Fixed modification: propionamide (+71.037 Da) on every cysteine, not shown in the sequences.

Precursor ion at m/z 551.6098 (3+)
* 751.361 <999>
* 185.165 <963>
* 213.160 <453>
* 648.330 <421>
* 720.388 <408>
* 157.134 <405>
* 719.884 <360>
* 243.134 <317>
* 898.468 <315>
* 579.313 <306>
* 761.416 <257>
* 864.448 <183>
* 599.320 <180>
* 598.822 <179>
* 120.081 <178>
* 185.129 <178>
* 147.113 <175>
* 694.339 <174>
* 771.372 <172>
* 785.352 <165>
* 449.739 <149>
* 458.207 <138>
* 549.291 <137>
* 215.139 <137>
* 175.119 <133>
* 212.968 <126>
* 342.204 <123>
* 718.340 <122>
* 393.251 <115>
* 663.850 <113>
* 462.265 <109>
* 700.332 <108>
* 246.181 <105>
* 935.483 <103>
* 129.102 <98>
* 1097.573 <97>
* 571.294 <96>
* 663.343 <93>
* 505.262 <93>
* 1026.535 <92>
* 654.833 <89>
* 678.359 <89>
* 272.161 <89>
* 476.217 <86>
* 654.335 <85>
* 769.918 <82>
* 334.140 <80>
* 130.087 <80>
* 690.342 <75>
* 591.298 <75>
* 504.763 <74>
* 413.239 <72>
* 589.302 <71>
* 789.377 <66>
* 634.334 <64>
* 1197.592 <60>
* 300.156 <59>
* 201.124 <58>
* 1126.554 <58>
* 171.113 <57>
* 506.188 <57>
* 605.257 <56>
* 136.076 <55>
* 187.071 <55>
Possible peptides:
- MGTSVLEALGDGEFVK (0.99)
PTMs: none
Formula: C72H117N17O25S
Calculated mass: 1651.8127 Da
Mass error: -3.1 ppm
Matched intensity: 35%
Protein's organism: Bos taurus
Precursor neutral mass: 1651.808 Da
Residues whose order the peaks leave open: M1-V5, G12-E13
Matched peaks:
Imm-F: 120.081
y1-H2O: 129.102
y1-NH3: 130.087
y1: 147.113
y2: 246.181
int(GEF): 334.140
int(VLE): 342.204
y3: 393.251
int(VLEA): 413.239
b5-H2O: 458.207
b5: 476.217
y4-NH3: 505.262
b6-H2O: 571.294
y5: 579.313
b6: 589.302
y6: 694.339
b7-H2O: 700.332
b7: 718.340
y7: 751.361
b8-H2O: 771.372
b8: 789.377
y8: 864.448
y9: 935.483
Likely co-fragmented peptide: LVLEVAQHLGESTVR, 3+, precursor 550.98. Ions: y1 175.119, b2 213.160, y4 462.265, y6 648.330, y7 761.416, y8 898.468, y9 1026.535, y10 1097.573

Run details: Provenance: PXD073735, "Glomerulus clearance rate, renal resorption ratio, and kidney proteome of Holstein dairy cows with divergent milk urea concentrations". Sample origin: Bos taurus. Recorded for this sample: strain: German Holstein; material: kidney cortex and medulla; medium: total mixed ration, 15% crude protein. Digestion was done with trypsin. Spectrometer: Q Exactive HF.